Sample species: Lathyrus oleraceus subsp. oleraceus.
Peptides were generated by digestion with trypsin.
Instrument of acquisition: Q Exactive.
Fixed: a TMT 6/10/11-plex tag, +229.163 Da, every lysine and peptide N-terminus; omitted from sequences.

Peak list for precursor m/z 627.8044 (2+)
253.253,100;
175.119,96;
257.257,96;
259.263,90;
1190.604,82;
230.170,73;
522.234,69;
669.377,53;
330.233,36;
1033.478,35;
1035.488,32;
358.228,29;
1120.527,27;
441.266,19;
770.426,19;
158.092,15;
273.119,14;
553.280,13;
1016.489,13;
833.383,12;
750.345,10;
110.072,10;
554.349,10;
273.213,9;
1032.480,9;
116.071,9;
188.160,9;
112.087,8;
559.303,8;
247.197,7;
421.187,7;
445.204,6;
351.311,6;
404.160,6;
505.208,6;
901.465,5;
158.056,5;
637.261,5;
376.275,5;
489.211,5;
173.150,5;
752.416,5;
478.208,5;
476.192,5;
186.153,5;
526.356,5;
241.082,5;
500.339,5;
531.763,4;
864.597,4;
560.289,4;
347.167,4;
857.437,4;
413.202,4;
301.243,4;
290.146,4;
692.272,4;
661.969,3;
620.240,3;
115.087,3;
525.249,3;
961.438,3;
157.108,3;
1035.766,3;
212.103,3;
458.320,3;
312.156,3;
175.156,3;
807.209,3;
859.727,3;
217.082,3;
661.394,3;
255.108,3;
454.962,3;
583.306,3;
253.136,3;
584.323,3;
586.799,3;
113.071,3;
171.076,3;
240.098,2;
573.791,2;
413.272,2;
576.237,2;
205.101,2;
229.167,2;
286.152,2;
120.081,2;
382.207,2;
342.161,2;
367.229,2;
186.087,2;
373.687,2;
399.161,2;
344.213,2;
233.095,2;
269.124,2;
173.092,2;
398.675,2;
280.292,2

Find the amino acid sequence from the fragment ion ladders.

The precursor appears at m/z 627.8044 with charge 2+; its neutral mass is 1253.594 Da.

y fragments, read from the C-terminus, starting with one water and one proton (19.018):
y1 175.119: +156.101 = R
y2 290.146: +115.027 = D
y3 421.187: +131.041 = M
y4 522.234: +101.047 = T
y5 637.261: +115.027 = D
y6 750.345: +113.084 = L/I
Gap from the last y ion to MH+: 504.26 = perhaps M(+15.99) + Q, after taking off the terminal +229.16 (order unknown)

These steps get as far as {504.26}LDTMDR, leaving the gaps open. Each L may be isoleucine.

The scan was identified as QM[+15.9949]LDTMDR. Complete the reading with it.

504.26 Da is [+229.1629]-QM[+15.9949], whose residues add up to 504.257.
Its calculated mass is 1253.595 Da, and the precursor gives 1253.594.

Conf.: confident, 99%
Peak annotations: 112.087 [imm. R-NH3], 157.108 [y1-H2O], 158.092 [y1-NH3], 175.119 [y1], 230.170 [cleaved tag], 273.119 [y2-NH3], 290.146 [y2], 330.233 [a1], 358.228 [b1], 404.160 [y3-NH3], 421.187 [y3], 441.266 [b2-CH4SO], 505.208 [y4-NH3], 522.234 [y4], 554.349 [b3-CH4SO], 620.240 [y5-NH3], 637.261 [y5], 669.377 [b4-CH4SO], 750.345 [y6], 770.426 [b5-CH4SO], 833.383 [y7-CH4SO], 901.465 [b6-CH4SO], 1016.489 [b7-CH4SO]